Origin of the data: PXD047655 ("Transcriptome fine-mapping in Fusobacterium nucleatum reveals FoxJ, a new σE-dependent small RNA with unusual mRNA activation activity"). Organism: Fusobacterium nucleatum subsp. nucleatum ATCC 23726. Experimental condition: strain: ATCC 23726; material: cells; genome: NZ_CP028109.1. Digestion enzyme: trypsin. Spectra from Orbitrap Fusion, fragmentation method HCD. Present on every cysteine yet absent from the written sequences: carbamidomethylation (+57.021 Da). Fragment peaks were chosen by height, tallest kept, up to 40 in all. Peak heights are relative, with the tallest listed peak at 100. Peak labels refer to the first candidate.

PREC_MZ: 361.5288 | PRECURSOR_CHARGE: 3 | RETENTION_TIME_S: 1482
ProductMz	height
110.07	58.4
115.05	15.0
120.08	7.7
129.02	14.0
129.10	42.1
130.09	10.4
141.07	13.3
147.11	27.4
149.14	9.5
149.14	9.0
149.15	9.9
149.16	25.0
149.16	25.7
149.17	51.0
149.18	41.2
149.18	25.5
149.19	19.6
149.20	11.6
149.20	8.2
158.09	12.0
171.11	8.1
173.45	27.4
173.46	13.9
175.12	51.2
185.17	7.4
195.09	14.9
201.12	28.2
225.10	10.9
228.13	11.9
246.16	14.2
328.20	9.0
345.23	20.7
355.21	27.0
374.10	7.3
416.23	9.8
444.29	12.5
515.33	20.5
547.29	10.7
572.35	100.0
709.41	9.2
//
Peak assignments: {"immonium H": 110.07, "b2": 115.05, "a3": 158.09, "internal AV": 171.11, "y1": 175.12, "internal HG": 195.09, "internal SH": 225.10, "internal GAV": 228.13, "y2": 246.16, "y3-NH3": 328.20, "y3": 345.23, "y7(2+)": 355.21, "y4": 444.29, "y5": 515.33, "y6": 572.35, "y7": 709.41}
Call: GGATSHGAVVAR
Reliability: near certain
Chemical formula: C44H75N17O15
Calculated monoisotopic mass: 1081.5629 Da
Precursor mass error: +1.6 ppm
Bond coverage: 8 of 11
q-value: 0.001
Protein: Pyruvate, phosphate dikinase (ppdK, D5RDT8)
Protein's organism: Fusobacterium nucleatum
Precursor neutral mass: 1081.565 Da
Residues the ladder does not order: A3-S5